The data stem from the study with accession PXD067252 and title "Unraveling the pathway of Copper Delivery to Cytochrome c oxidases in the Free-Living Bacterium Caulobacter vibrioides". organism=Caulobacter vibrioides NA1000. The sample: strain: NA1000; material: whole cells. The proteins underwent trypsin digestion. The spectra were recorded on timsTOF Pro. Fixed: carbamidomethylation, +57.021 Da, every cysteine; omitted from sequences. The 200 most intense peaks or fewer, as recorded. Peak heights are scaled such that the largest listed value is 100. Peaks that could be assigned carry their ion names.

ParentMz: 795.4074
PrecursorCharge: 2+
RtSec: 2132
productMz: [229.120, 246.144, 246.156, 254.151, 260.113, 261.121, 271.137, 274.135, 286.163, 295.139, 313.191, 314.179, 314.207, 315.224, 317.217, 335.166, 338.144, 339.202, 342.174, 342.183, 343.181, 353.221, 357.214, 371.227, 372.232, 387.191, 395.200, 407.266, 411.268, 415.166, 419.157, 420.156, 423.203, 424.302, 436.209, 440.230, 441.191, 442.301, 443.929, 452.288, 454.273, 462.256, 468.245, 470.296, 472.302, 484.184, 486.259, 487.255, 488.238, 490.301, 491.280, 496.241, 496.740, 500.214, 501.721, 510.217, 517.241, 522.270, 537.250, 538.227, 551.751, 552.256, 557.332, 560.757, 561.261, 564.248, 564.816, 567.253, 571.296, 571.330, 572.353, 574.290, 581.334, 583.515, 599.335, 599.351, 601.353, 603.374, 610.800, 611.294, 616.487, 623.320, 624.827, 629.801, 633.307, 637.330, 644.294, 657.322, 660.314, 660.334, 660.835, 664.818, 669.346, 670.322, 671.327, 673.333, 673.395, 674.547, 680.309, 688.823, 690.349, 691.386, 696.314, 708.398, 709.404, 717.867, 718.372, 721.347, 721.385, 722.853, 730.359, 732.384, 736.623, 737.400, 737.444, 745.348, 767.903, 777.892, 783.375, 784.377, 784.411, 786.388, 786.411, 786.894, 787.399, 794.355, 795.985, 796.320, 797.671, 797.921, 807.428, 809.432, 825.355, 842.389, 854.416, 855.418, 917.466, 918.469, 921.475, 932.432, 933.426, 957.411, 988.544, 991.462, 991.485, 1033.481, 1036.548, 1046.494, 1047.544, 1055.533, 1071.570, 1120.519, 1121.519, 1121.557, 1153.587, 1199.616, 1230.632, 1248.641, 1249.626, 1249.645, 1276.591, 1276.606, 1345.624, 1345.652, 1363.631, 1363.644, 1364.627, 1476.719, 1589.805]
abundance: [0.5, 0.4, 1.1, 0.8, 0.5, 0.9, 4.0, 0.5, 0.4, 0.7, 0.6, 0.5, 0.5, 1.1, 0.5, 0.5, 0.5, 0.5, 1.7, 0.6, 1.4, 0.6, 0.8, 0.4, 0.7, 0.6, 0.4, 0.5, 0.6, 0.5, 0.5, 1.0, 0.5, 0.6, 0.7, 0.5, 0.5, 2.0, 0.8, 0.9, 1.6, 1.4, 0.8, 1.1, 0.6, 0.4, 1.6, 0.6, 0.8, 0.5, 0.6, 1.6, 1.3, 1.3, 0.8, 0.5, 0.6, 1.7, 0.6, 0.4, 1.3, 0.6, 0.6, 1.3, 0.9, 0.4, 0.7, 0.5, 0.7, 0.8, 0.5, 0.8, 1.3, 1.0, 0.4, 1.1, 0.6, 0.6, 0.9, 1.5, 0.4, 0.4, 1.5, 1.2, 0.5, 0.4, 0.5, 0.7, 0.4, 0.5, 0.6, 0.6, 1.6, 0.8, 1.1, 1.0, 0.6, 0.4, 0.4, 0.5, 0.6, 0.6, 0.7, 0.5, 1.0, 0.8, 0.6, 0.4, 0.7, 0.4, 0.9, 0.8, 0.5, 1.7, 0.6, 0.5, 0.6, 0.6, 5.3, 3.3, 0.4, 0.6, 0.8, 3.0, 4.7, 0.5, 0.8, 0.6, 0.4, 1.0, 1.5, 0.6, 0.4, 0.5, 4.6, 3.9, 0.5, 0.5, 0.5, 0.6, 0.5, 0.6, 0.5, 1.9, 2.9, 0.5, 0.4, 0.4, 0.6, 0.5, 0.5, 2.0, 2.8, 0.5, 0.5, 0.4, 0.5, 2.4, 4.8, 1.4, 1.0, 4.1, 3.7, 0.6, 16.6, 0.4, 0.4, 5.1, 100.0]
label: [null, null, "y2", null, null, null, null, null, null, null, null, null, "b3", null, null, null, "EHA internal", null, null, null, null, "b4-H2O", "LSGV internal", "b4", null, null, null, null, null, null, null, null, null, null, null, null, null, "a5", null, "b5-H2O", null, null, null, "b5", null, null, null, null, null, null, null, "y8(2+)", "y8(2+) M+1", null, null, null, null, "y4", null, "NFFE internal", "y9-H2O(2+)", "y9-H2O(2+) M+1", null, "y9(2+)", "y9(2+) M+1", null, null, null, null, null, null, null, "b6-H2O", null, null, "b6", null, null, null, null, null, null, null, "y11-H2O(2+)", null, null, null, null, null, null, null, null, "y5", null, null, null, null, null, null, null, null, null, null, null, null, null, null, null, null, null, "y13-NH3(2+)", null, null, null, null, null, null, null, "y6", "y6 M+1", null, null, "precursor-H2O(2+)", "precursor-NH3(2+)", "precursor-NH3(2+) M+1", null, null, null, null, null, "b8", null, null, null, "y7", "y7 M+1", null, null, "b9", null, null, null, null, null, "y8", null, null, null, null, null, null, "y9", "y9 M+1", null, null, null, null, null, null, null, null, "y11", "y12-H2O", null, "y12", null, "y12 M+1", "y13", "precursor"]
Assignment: LLSGVEHANFFEAR, probability 99%
Chemical formula: C72H108N20O21 | Monoisotopic mass: 1588.7998 Da | Error: +0.3 ppm | Matched intensity: 66% | Cleavages seen: 11 of 13 | Precursor neutral mass: 1588.800 Da | Cleavage: one end was not made by the enzyme | Residues whose order the peaks leave open: F11-E12, A13-R14